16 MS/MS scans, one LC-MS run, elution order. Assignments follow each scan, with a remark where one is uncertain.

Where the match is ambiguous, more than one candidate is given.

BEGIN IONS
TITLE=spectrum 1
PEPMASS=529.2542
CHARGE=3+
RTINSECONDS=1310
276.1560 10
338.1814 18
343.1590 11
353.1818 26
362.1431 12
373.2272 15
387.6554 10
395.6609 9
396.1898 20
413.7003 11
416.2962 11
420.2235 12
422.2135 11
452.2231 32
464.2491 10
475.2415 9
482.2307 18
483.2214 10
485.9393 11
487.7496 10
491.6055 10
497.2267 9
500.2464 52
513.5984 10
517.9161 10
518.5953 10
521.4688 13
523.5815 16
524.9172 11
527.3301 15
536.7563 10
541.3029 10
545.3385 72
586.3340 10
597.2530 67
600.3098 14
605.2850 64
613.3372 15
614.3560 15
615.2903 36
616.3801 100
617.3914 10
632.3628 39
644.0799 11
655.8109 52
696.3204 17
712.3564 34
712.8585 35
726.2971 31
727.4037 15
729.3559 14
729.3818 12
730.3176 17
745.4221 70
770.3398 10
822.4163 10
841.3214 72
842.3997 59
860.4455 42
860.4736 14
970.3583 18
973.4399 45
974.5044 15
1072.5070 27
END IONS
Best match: QLEDEE(-h2o)DEAEIRK
Estimated confidence: speculative, 35%
Competing matches: QLED(-h2o)EEDEAEIRK, speculative, 20%; QLEDE(-h2o)EDEAEIRK, speculative, 15%; QLE(-h2o)DEEDEAEIRK, speculative, 15%
Precursor neutral mass: 1584.741 Da
Ion assignments under the best match:
- 416.2962: y3
- 545.3385: y4
- 616.3801: y5
- 745.4221: y6
- 860.4455: y7
- 729.3559: y12²⁺
- 726.2971: b6
- 841.3214: b7
- 970.3583: b8
- 527.3301: y4-H2O
- 727.4037: y6-H2O
- 422.2135: y7-NH3²⁺
- 353.1818: b3-H2O
- 597.2530: b5-H2O
- 523.5815: p-NH3³⁺

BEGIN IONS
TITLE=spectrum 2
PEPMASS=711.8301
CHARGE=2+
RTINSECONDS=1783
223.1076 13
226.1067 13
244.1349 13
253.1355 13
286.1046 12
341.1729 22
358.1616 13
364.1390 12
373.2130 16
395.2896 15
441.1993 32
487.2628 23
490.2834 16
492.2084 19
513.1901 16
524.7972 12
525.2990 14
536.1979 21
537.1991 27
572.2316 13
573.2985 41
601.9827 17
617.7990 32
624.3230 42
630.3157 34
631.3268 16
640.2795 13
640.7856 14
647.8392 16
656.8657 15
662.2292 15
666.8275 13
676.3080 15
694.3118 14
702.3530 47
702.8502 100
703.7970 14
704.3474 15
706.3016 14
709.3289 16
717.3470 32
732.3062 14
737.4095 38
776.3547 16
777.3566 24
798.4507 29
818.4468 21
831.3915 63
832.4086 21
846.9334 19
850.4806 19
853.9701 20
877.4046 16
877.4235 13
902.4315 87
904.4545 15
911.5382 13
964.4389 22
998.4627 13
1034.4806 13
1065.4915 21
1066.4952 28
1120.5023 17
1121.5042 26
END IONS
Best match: GMLSMANSGPNTNK via the M+1 peak
Estimated confidence: good, 90%
Backbone bonds with an ion: 6 of 13; Precursor neutral mass: 1421.646 Da (M+1 peak); Residues the ladder does not order: G1-L3, S4-M5, P10-K14
Ion assignments:
- 573.2985: y5
- 630.3157: y6
- 717.3470: y7
- 831.3915: y8
- 902.4315: y9
- 1120.5023: y11
- 1121.5042: y11 13C

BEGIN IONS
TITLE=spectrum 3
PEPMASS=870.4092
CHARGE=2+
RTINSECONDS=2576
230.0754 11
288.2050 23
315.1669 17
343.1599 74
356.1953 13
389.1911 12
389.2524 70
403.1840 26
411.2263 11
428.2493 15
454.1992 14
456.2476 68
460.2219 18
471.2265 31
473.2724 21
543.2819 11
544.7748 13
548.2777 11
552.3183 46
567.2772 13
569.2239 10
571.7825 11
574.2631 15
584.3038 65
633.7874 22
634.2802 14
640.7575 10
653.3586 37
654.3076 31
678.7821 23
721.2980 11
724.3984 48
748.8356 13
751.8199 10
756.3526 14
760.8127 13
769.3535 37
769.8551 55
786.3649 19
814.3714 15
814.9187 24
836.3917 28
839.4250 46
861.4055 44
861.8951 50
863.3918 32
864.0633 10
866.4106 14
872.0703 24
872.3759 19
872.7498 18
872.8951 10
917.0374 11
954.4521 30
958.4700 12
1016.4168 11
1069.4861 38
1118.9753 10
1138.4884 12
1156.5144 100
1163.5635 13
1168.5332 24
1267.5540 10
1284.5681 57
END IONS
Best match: unassigned
Precursor neutral mass: 1738.804 Da

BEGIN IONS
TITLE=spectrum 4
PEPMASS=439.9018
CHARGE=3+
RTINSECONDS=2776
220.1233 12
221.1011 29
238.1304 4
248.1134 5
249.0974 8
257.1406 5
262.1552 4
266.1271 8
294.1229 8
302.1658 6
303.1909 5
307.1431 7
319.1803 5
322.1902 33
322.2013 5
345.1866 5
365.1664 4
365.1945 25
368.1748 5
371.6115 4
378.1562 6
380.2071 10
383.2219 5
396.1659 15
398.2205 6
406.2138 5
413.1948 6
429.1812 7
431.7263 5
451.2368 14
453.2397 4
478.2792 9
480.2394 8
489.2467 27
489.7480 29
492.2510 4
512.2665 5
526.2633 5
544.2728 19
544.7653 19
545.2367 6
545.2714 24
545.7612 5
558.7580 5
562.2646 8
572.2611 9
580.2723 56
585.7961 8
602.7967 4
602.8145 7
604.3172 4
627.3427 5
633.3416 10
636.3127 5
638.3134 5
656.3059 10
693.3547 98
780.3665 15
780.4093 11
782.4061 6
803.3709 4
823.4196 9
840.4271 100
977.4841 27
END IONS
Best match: no reliable match
Precursor neutral mass: 1316.684 Da

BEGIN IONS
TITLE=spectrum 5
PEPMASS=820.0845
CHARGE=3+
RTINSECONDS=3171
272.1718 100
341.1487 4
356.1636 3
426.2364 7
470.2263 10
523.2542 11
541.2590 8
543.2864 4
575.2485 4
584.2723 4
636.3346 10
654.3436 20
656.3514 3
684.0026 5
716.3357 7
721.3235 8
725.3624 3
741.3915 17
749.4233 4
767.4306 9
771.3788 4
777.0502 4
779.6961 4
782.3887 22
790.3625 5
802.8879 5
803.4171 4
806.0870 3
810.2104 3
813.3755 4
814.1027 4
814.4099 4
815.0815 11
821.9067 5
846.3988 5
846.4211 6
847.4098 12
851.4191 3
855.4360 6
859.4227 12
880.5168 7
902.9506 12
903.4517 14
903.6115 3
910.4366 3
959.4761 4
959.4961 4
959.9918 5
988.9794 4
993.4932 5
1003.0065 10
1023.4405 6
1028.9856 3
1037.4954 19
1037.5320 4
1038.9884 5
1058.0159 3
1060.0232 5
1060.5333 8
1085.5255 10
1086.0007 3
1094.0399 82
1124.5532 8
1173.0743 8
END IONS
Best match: IPENSIILFHAC(cam)AHNPTGVDPR
Estimated confidence: firm, 99%
Backbone bonds with an ion: 13 of 21; Precursor neutral mass: 2457.232 Da; Residues the ladder does not order: H10-H14, P16-T17, G18-D20, P21-R22
Ion assignments:
- 272.1718: y2
- 543.2864: y5
- 741.3915: y7
- 855.4360: y8
- 716.3357: y13²⁺
- 846.3988: y15²⁺
- 902.9506: y16²⁺
- 959.4961: y17²⁺
- 1003.0065: y18²⁺
- 1060.0232: y19²⁺
- 1124.5532: y20²⁺
- 1173.0743: y21²⁺
- 782.3887: y21³⁺
- 541.2590: b5
- 654.3436: b6
- 767.4306: b7
- 880.5168: b8
- 859.4227: b15²⁺
- 1094.0399: b20²⁺
- 523.2542: b5-H2O
- 636.3346: b6-H2O
- 749.4233: b7-H2O
- 725.3624: b13-NH3²⁺
- 1085.5255: b20-NH3²⁺
- 814.4099: p-NH3³⁺
- 341.1487: int. PEN
- 470.2263: int. PTGVD
- 903.4517: y16²⁺ 13C
- 959.9918: y17²⁺ 13C
- 1060.5333: y19²⁺ 13C

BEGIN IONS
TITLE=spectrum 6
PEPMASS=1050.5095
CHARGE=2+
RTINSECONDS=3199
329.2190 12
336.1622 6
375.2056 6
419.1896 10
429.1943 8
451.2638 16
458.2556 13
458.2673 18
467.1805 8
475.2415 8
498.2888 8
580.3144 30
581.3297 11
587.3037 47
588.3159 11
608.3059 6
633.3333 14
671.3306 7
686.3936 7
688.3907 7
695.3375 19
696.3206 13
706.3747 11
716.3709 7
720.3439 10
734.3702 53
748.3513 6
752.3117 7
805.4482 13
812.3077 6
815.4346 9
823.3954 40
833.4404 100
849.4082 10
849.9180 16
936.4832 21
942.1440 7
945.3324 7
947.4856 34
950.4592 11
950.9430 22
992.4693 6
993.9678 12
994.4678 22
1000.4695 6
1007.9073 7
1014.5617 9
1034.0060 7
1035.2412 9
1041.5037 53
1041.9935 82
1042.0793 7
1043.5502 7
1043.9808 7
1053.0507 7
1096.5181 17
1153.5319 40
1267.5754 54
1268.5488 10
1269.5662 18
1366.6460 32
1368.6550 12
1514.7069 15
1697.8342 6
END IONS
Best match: not identified
Precursor neutral mass: 2099.004 Da

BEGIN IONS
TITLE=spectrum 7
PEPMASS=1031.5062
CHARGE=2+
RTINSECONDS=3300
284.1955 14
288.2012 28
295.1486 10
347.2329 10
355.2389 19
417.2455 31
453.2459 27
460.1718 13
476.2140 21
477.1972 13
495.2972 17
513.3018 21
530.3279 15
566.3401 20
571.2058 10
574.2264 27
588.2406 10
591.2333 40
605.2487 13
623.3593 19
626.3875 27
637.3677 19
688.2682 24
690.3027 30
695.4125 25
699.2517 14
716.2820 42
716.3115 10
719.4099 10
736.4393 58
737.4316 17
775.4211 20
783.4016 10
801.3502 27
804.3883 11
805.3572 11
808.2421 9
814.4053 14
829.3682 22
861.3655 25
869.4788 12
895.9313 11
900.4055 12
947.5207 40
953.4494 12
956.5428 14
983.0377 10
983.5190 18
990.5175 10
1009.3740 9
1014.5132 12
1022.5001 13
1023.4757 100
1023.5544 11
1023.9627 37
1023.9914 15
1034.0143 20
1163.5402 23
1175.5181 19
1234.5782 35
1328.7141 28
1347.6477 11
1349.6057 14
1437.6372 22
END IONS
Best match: VNDQQQIDENTNMLEIR via the M+2 peak
Estimated confidence: tentative, 60%
Precursor neutral mass: 2060.998 Da (M+2 peak)
Ion assignments:
- 288.2012: y2
- 417.2455: y3
- 530.3279: y4
- 775.4211: y6
- 990.5175: y8
- 1234.5782: y10
- 1347.6477: y11
- 513.3018: y4-NH3

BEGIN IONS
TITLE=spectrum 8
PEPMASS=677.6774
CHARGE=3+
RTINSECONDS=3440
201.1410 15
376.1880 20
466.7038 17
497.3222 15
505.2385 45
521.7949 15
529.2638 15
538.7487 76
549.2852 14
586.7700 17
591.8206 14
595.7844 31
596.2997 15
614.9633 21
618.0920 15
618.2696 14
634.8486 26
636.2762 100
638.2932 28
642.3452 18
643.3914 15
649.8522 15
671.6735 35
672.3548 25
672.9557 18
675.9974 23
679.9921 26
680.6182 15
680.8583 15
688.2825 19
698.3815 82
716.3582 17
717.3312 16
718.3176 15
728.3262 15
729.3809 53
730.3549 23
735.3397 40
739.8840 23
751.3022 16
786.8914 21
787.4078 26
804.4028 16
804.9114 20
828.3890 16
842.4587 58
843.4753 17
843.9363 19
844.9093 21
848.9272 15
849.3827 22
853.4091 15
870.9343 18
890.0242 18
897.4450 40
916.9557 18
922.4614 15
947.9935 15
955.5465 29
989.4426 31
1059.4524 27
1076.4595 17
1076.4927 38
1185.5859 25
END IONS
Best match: SLKEDVGLLSGT(-h2o)NVMEGSGR
Estimated confidence: fair, 80%
Competing matches: SLKEDVGLLS(-h2o)GTNVMEGSGR, speculative, 5%
Precursor neutral mass: 2030.010 Da
Ion assignments under the best match:
- 376.1880: y4
- 505.2385: y5
- 636.2762: y6
- 735.3397: y7
- 849.3827: y8
- 989.4426: y10
- 1076.4927: y11
- 538.7487: y11²⁺
- 672.3548: b6
- 729.3809: b7
- 842.4587: b8
- 955.5465: b9
- 521.7949: b10²⁺
- 591.8206: b12²⁺
- 698.3815: b14²⁺
- 618.2696: y6-H2O
- 717.3312: y7-H2O
- 718.3176: y7-NH3
- 1059.4524: y11-NH3
- 586.7700: y12-NH3²⁺
- 671.6735: p-H2O³⁺

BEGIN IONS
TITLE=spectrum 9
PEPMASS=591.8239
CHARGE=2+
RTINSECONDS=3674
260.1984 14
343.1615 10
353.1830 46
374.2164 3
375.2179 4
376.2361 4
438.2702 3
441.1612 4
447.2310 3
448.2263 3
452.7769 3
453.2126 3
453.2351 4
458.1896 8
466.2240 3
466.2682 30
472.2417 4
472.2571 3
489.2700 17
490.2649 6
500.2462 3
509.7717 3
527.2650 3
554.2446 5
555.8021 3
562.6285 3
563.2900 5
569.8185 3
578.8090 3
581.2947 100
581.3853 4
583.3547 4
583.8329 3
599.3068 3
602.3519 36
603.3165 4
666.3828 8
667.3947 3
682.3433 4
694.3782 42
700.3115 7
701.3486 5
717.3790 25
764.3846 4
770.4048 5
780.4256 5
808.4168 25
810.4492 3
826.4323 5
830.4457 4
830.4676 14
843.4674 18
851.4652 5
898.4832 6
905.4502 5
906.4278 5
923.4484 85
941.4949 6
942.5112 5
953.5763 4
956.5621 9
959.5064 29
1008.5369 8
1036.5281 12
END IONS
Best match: not identified
Precursor neutral mass: 1181.633 Da

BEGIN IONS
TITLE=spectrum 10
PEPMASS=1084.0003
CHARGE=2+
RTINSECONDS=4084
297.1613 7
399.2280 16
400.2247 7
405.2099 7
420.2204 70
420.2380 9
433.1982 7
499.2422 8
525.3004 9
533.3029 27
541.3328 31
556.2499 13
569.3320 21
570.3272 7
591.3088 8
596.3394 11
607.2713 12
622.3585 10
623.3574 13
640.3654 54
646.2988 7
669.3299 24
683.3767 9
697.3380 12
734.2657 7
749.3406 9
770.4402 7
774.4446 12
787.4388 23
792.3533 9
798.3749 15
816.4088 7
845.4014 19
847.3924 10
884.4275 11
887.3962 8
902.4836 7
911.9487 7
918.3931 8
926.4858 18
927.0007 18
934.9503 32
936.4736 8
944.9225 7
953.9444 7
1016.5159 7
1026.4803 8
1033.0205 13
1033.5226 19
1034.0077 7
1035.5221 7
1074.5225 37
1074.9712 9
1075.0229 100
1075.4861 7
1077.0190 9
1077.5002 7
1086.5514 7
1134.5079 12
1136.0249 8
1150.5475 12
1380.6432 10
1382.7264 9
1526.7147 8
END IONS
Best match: DKDTFGQNDAYIELYMDK via the M+1 peak
Estimated confidence: fair, 75%
Precursor neutral mass: 2165.986 Da (M+1 peak)
Ion assignments:
- 556.2499: y4
- 669.3299: y5
- 798.3749: y6
- 1074.5225: y8
- 607.2713: b5
- 792.3533: b7
- 749.3406: b13²⁺
- 887.3962: b15²⁺
- 1074.9712: p-NH3²⁺

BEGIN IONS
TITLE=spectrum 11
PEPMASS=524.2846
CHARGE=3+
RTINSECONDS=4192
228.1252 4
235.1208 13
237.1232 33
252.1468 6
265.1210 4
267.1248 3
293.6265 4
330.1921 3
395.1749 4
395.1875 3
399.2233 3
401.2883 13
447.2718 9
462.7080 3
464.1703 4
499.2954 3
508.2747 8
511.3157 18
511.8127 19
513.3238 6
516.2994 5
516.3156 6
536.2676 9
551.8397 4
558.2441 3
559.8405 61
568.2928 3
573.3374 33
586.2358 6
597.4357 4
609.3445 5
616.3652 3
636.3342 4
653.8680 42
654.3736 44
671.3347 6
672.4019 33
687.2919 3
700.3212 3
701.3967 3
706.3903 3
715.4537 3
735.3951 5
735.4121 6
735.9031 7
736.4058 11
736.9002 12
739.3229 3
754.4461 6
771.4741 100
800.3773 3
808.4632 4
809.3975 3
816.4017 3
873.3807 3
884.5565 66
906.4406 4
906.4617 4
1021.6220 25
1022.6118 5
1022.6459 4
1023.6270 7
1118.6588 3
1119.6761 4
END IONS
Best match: unassigned
Precursor neutral mass: 1569.832 Da

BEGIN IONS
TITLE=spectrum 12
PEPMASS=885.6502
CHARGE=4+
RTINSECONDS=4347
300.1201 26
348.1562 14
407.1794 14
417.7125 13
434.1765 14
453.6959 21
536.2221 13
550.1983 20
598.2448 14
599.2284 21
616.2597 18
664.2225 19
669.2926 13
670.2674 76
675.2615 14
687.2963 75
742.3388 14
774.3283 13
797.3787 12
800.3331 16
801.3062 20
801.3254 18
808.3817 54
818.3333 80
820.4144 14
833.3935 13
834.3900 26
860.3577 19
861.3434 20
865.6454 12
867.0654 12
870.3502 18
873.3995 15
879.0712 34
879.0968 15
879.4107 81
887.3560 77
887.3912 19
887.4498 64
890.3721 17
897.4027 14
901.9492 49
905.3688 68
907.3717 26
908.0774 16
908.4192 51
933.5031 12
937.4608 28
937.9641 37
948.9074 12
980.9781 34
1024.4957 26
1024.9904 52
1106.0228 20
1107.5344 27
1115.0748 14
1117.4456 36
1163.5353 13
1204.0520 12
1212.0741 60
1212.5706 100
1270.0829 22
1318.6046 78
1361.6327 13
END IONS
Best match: QLDGSDAMSPDPDYSSAYLILHTDNPSLEGHGH
Estimated confidence: good, 90%
Backbone bonds with an ion: 15 of 32; Precursor neutral mass: 3538.572 Da; Residues the ladder does not order: Q1-D6, P10-D11, L19-N25, P26-L28, G30-H33
Ion assignments:
- 407.1794: y4
- 536.2221: y5
- 833.3935: y8
- 820.4144: y15²⁺
- 901.9492: y16²⁺
- 937.4608: y17²⁺
- 980.9781: y18²⁺
- 1024.4957: y19²⁺
- 1106.0228: y20²⁺
- 1163.5353: y21²⁺
- 1212.0741: y22²⁺
- 808.3817: y22³⁺
- 879.0712: y24³⁺
- 1361.6327: y25²⁺
- 908.0774: y25³⁺
- 616.2597: b6
- 687.2963: b7
- 818.3333: b8
- 905.3688: b9
- 1117.4456: b11
- 598.2448: b6-H2O
- 599.2284: b6-NH3
- 669.2926: b7-H2O
- 670.2674: b7-NH3
- 800.3331: b8-H2O
- 801.3062: b8-NH3
- 887.3560: b9-H2O
- 300.1201: int. SPD
- 675.2615: int. PDPDYS
- 879.4107: y24³⁺ 13C
- 908.4192: y25³⁺ 13C
- 937.9641: y17²⁺ 13C
- 1024.9904: y19²⁺ 13C
- 1212.5706: y22²⁺ 13C

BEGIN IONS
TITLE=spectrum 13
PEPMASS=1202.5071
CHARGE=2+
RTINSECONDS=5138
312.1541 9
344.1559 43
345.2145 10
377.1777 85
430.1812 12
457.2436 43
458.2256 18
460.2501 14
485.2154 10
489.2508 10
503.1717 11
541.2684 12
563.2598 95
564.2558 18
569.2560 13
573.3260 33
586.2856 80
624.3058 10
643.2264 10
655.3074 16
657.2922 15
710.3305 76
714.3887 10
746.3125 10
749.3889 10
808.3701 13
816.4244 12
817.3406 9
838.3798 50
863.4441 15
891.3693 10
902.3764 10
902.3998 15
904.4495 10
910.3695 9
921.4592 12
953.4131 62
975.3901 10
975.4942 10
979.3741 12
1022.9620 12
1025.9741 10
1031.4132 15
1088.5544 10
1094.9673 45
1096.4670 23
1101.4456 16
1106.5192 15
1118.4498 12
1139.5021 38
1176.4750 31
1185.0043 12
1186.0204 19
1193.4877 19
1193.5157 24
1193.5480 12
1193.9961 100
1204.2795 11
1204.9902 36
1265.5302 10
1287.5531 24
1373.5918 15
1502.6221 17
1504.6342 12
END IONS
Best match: SQQIESNDESFWDQFWS(fo)DK
Estimated confidence: fair, 65%
Competing matches: SQQIESNDESFWDQFWSDK(fo), speculative, 15%
Precursor neutral mass: 2403.000 Da
Ion assignments under the best match:
- 838.3798: y6
- 953.4131: y7
- 1373.5918: y10
- 1502.6221: y11
- 1094.9673: y17²⁺
- 344.1559: b3
- 457.2436: b4
- 586.2856: b5
- 902.3764: b8
- 1031.4132: b9
- 1118.4498: b10
- 1265.5302: b11
- 569.2560: b5-NH3
- 655.3074: b6-H2O
- 1101.4456: b10-NH3
- 1193.4877: p-H2O²⁺
- 1193.9961: p-NH3²⁺
- 458.2256: int. QIES

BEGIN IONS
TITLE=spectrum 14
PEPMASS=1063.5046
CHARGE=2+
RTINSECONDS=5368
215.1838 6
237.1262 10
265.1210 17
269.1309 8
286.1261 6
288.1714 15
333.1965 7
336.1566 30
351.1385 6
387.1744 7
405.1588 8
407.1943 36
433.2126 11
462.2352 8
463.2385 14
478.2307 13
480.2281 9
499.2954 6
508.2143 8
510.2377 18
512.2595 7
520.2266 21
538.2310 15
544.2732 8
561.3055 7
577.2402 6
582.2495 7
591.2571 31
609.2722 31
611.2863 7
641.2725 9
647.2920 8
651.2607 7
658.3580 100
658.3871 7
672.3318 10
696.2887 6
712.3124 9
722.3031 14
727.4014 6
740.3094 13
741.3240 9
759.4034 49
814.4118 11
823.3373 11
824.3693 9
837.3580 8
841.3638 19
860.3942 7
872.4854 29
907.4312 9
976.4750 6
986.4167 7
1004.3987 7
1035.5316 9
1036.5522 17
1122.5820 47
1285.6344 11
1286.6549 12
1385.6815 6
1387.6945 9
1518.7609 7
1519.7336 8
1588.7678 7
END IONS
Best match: TYAAMAMTYSYLTPDLWK
Estimated confidence: firm, 99%
Backbone bonds with an ion: 14 of 17; Precursor neutral mass: 2124.995 Da; Residues the ladder does not order: T1-Y2, D15-L16, W17-K18
Ion assignments:
- 333.1965: y2
- 561.3055: y4
- 658.3580: y5
- 759.4034: y6
- 872.4854: y7
- 1035.5316: y8
- 1122.5820: y9
- 1285.6344: y10
- 1588.7678: y13
- 860.3942: y14²⁺
- 265.1210: b2
- 336.1566: b3
- 407.1943: b4
- 538.2310: b5
- 609.2722: b6
- 740.3094: b7
- 841.3638: b8
- 544.2732: y4-NH3
- 520.2266: b5-H2O
- 591.2571: b6-H2O
- 722.3031: b7-H2O
- 823.3373: b8-H2O
- 986.4167: b9-H2O
- 237.1262: a2
- 510.2377: a5
- 712.3124: a7

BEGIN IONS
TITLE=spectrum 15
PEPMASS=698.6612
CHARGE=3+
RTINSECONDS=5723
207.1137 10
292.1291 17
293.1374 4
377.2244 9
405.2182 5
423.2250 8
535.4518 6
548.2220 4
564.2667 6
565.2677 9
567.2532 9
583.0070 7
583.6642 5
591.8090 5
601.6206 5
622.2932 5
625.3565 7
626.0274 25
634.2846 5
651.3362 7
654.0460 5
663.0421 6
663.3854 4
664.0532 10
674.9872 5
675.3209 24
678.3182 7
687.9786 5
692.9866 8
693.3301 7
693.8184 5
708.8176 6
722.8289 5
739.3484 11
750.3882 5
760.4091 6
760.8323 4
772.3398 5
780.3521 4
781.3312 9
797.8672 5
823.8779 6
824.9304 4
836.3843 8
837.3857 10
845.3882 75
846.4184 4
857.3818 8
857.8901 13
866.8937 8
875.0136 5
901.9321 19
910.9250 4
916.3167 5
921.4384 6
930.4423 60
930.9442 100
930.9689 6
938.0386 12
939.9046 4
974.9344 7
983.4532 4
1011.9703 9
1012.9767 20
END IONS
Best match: AYGLPDAELFQTVDLFEK and a calcium ion in place of two protons (+37.947 Da), position not fixed by the fragments
Estimated confidence: tentative, 40%
Precursor neutral mass: 2092.962 Da
Ion assignments:
- 423.2250: y3
- 651.3362: y5
- 739.3484: y12²⁺
- 845.3882: y14²⁺
- 901.9321: y15²⁺
- 601.6206: y15³⁺
- 930.4423: y16²⁺
- 1011.9703: y17²⁺
- 674.9872: y17³⁺
- 292.1291: b3
- 405.2182: b4
- 836.3843: y14-H2O²⁺
- 921.4384: y16-H2O²⁺
- 207.1137: a2
- 692.9866: p-NH3³⁺
- 930.9442: y16²⁺ 13C

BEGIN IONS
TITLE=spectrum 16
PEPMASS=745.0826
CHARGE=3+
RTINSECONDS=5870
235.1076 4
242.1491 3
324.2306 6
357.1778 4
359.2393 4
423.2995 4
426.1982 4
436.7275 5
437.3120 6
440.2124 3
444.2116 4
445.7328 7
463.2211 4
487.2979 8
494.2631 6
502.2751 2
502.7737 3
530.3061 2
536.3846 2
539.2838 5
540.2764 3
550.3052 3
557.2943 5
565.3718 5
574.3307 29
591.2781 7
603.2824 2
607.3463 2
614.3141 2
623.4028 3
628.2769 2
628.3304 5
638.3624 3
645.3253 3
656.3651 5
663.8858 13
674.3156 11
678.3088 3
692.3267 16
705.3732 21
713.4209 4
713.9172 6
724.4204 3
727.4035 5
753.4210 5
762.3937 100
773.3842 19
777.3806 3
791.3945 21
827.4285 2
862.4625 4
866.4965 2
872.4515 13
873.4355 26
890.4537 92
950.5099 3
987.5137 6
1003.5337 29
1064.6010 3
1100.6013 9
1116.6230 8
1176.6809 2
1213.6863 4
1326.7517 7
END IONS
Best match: AYLDQTVVP(ox)ILLQGMSQLAR via the M+1 peak
Estimated confidence: good, 90%
Backbone bonds with an ion: 14 of 19; Precursor neutral mass: 2232.226 Da (M+1 peak); Residues the ladder does not order: A1-Y2, L3-D4, P9-I10, L18-R20
Ion assignments:
- 359.2393: y3
- 487.2979: y4
- 574.3307: y5
- 705.3732: y6
- 762.3937: y7
- 445.7328: y8²⁺
- 1003.5337: y9
- 502.2751: y9²⁺
- 1116.6230: y10
- 235.1076: b2
- 463.2211: b4
- 591.2781: b5
- 692.3267: b6
- 791.3945: b7
- 890.4537: b8
- 436.7275: y8-H2O²⁺
- 550.3052: y10-NH3²⁺
- 674.3156: b6-H2O
- 773.3842: b7-H2O
- 872.4515: b8-H2O
- 873.4355: b8-NH3
- 862.4625: a8
- 242.1491: int. LQ
- 357.1778: int. LDQ
- 444.2116: int. DQTV
- 502.7737: y9²⁺ 13C

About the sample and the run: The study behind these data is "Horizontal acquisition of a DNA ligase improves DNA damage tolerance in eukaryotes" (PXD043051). The origin of the sample is Adineta vaga. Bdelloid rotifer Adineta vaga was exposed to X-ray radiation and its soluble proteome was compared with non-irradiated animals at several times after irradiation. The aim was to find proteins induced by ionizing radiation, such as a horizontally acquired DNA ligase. Conditions of this sample: material: whole animal soluble protein extract. The peptides come from proteins digested with trypsin. Measurements were performed with timsTOF Pro as the instrument.